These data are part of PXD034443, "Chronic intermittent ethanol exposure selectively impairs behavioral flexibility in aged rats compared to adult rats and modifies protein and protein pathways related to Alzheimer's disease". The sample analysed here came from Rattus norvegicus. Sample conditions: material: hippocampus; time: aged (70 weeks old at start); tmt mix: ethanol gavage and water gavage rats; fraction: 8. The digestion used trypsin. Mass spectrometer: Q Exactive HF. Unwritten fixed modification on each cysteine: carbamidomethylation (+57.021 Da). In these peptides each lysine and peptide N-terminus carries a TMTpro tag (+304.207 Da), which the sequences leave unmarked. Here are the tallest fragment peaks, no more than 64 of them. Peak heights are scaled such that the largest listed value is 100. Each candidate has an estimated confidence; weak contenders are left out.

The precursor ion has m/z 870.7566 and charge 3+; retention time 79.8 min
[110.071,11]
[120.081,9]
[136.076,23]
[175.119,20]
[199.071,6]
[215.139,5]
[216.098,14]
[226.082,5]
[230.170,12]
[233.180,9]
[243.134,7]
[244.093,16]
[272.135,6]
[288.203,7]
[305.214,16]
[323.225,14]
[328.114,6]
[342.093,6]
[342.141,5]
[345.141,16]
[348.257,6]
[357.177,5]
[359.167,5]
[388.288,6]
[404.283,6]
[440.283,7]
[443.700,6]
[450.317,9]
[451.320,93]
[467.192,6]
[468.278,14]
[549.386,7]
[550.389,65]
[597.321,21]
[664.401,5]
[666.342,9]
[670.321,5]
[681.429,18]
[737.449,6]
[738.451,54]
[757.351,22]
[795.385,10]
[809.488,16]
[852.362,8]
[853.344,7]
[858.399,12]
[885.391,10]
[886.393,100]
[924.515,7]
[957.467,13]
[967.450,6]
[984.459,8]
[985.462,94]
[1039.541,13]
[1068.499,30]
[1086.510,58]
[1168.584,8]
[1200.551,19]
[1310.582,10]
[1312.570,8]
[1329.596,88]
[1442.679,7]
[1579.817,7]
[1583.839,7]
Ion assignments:
y1: 451.320
y2: 550.389
y3: 681.429
y4: 738.451
y5: 809.488
y6: 924.515
y7: 1039.541
y8: 1168.584
b1: 468.278
b2: 597.321
b3: 757.351
b4: 886.393
b5: 985.462
b6: 1086.510
b7: 1200.551
b8: 1329.596
b9: 1442.679
y3-NH3: 664.401
b5-H2O: 967.450
b6-H2O: 1068.499
b8-NH3: 1312.570
a1: 440.283
a4: 858.399
a5: 957.467
int. EL-CO: 215.139
int. TN: 216.098
int. NE-H2O: 226.082
int. EL: 243.134
int. NE: 244.093
int. TNE: 345.141
int. NEL: 357.177
immonium Y: 136.076
cleaved tag: 305.214
Assignment: YECEVTNELEDDAGMVK (0.99)
Modified residues: only the fixed ones
Error: -0.2 ppm
Bond coverage: 16 of 16
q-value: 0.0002
Observed mass: 2609.248 Da
Order taken from the database: none